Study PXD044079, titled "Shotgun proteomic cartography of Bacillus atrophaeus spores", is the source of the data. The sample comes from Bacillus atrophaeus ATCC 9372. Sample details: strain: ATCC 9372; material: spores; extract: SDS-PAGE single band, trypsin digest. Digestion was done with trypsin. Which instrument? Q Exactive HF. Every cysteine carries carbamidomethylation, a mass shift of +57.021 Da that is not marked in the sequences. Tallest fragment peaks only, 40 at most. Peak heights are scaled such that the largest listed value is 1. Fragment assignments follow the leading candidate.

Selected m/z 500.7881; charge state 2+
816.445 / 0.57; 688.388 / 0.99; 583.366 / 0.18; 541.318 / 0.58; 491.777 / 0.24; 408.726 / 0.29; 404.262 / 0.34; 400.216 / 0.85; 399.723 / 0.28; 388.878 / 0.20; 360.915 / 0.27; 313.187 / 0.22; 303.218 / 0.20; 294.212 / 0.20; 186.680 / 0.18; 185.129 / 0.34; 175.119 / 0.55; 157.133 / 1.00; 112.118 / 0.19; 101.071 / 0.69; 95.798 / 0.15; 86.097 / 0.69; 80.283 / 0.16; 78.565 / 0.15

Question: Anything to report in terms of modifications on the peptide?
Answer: No, none to report.

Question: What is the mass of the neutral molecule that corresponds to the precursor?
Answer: That works out to 999.562 Da: (m/z − 1.00728) × 2.

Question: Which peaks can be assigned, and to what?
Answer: 175.119 -> y1, 303.218 -> y2, 404.262 -> y3, 541.318 -> y4, 688.388 -> y5, 816.445 -> y6, 408.726 -> y6^2+, 185.129 -> b2, 313.187 -> b3, 399.723 -> y6-H2O^2+, 400.216 -> y6-NH3^2+, 157.133 -> a2, 491.777 -> parent-H2O^2+, 86.097 -> Imm-L/I, 101.071 -> Imm-Q

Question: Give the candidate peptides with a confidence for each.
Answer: ALQFHTKR, firm, 99%

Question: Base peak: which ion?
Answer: m/z 157.133 is due to a2, that is, the first 2 residues (AL), charge 1+, minus CO.

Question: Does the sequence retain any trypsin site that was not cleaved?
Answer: Cleavage did not occur after K7; the total is 1.

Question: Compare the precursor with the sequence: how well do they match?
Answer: Theoretical m/z 500.7880; mass error +0.2 ppm.

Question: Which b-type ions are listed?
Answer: b2 and b3.